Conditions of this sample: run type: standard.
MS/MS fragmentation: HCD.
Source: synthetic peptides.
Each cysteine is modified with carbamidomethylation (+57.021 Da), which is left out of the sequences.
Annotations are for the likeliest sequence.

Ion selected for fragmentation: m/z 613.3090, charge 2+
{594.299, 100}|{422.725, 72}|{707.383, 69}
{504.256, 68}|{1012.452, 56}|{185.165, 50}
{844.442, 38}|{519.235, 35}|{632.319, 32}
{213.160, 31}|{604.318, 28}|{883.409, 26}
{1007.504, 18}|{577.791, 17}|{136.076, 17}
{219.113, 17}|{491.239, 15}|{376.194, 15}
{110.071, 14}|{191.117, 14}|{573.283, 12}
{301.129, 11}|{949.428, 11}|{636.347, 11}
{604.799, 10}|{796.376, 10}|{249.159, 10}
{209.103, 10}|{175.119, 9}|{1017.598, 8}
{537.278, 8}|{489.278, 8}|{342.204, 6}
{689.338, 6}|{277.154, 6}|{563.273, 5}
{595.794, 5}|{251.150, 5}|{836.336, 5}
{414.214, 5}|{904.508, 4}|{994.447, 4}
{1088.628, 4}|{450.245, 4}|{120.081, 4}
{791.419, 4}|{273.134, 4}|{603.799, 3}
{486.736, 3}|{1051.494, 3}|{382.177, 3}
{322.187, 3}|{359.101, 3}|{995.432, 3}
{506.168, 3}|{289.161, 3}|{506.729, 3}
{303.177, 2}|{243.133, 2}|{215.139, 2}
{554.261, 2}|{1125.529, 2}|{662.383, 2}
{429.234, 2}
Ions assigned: y1 (175.119), y2 (303.177), y3 (450.245), y4 (537.278), y5 (594.299), y6 (707.383), y7 (844.442), y7 2+ (422.725), y8 (1007.504), y8 2+ (504.256), y9 2+ (577.791), b2 (219.113), b3 (382.177), b4 (519.235), b5 (632.319), b6 (689.338), b9 (1051.494), y7-NH3 2+ (414.214), a2 (191.117), a4 (491.239), p-NH3 2+ (604.799), internal HL (251.150), internal YH-CO (273.134), internal YH (301.129), immonium H (110.071), immonium F (120.081), immonium Y (136.076)
Best candidate: AFYHLGSFQR
Chance of being right: 99%
PTMs: none | Precursor error: -0.4 ppm | Intensity explained: 62% | Bonds covered: 9 of 9